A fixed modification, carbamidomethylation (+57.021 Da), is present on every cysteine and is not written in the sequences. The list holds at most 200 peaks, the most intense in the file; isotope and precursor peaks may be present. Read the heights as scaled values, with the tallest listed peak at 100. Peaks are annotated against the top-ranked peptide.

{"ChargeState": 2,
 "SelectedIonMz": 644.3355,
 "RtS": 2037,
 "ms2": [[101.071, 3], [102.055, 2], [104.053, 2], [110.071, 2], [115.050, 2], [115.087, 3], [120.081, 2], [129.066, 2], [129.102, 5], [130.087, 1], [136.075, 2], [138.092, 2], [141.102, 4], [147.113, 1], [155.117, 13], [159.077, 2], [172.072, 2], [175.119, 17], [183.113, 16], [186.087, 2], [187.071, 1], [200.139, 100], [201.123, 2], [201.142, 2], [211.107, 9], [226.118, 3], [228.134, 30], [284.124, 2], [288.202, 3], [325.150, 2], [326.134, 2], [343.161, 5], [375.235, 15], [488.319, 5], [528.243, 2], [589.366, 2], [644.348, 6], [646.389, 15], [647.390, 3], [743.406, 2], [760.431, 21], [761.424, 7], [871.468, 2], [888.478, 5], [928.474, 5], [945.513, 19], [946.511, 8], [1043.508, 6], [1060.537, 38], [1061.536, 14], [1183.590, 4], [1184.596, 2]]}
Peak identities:
ion	m/z
y1 +R	175.12
y2 +L	288.20
y3 +S	375.24
y4 +I	488.32
y5 +T	589.37
y6 +G	646.39
y7 +N	760.43
y9 +GQ	945.51
y10 +N[+0.9840]	1060.54
b2 +NL	228.13
b3 +N[+0.9840]	343.16
b5 +GQ	528.24
y7-NH3	743.41
y8-NH3	871.47
y10-NH3	1043.51
b2-NH3	211.11
b3-H2O	325.15
b3-NH3	326.13
a2	200.14
int GT	159.08
int NG	172.07
int IS-H2O	183.11
int GQ	186.09
int IS	201.12
immonium Q	101.07
a2 isotope	201.14
y6 isotope	647.39
y9 isotope	946.51
y10 isotope	1061.54
Top candidate: NLN[+0.9840]GQNGTISLR
Estimated confidence: 0.99
Elemental formula: C52H90N18O20
Share of listed intensity explained: 82%
Bond coverage: 9 of 11
Precursor neutral mass: 1286.656 Da
Residues whose order the peaks leave open: N1-L2, G4-Q5

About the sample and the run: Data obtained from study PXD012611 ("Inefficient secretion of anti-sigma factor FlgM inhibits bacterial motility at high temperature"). The sample derives from Escherichia coli. Conditions of this sample: run type: fraction series; material: cells; pool: peptides of all growth temperatures (37°C and 42°C); extract: high pH reversed-phase peptide fraction. Digestion enzyme: trypsin. Instrument of acquisition: Q Exactive.